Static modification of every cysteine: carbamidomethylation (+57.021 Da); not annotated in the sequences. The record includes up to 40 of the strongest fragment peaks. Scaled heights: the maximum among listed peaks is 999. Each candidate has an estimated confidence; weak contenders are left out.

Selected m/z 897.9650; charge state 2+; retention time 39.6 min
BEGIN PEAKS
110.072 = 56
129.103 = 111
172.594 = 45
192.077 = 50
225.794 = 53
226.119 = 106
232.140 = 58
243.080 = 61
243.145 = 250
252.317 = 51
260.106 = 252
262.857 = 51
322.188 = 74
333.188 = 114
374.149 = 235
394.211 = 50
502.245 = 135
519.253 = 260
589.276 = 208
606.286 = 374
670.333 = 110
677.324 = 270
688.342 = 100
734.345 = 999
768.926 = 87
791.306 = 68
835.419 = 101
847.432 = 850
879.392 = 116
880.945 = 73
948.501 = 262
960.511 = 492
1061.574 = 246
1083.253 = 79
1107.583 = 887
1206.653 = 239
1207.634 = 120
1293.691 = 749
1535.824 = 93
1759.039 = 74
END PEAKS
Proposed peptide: MQNKSVFILGASGETGR
Certainty: almost certain, 99%
Modified residues: none
Intensity explained: 85%
Cleavages seen: 13 of 16
From protein: Protein HTATIP2 (HTATIP2, Q9BUP3)
Protein positions: 16-32
Species: Homo sapiens
Stretches of unproven order: M1-Q2, G13-E14, G16-R17
Assigned peaks: {"y8": 734.345, "y11": 1107.583, "y9": 847.432, "y13": 1293.691, "y10": 960.511, "y6": 606.286, "y7": 677.324, "b8": 948.501, "y5": 519.253, "b2": 260.106, "int(NK)": 243.145, "b9": 1061.574, "y12": 1206.653, "b3": 374.149, "b5": 589.276, "b4": 502.245, "y3": 333.188, "b6-H2O": 670.333, "b7": 835.419, "b6": 688.342, "y15": 1535.824, "b2-NH3": 243.080, "y2": 232.140}

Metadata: Sample origin: Homo sapiens. The peptides come from proteins digested with trypsin. The spectra were recorded with HCD fragmentation.